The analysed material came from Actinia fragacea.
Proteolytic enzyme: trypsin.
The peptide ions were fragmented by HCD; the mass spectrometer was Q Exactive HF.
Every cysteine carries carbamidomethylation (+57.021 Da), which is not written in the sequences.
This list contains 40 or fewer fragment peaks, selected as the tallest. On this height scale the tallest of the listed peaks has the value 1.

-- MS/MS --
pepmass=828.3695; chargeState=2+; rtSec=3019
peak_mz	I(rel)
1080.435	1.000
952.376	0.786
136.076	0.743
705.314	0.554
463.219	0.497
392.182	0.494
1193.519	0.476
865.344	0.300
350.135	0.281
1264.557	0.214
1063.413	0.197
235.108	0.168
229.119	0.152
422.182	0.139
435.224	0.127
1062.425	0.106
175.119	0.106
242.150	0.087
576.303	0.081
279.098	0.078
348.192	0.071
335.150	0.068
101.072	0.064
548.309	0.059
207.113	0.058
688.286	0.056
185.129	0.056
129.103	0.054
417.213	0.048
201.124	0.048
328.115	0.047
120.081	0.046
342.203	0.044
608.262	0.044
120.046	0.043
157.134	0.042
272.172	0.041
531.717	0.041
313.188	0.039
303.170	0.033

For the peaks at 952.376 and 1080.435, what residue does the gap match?
For a gap of 128.059, the match is glutamine (Q), with residue mass 128.059.

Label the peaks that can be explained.
101.072 → imm(Q)
136.076 → imm(Y)
157.134 → int AI-CO
175.119 → y_1
185.129 → int AI
201.124 → a_2
207.113 → int YA-CO
229.119 → b_2
235.108 → int YA
242.150 → int IQ
279.098 → int DY
313.188 → int AIQ
335.150 → y_2
348.192 → int YAI
350.135 → int DYA
392.182 → b_3
422.182 → y_3
435.224 → a_4
463.219 → b_4
531.717 → y_8-H2O++
548.309 → a_5
576.303 → b_5
608.262 → y_4
688.286 → y_5-NH3
705.314 → y_5
865.344 → y_6
952.376 → y_7
1062.425 → y_8-H2O
1063.413 → y_8-NH3
1080.435 → y_8
1193.519 → y_9
1264.557 → y_10

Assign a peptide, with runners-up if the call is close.
LDYAIQSCPWSCR, probability 99%

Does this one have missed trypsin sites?
Missed cleavages: none.

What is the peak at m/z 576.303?
Assignment for m/z 576.303: b_5, i.e. the first 5 residues (LDYAI), charge 1+.

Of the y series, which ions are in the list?
y1, y2, y3, y4, y5, y6, y7, y8, y9 and y10.

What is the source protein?
Uncharacterized protein LOC116291117 (LOC116291117, A0A6P8HCD2, Actinia tenebrosa), residues 253 to 265.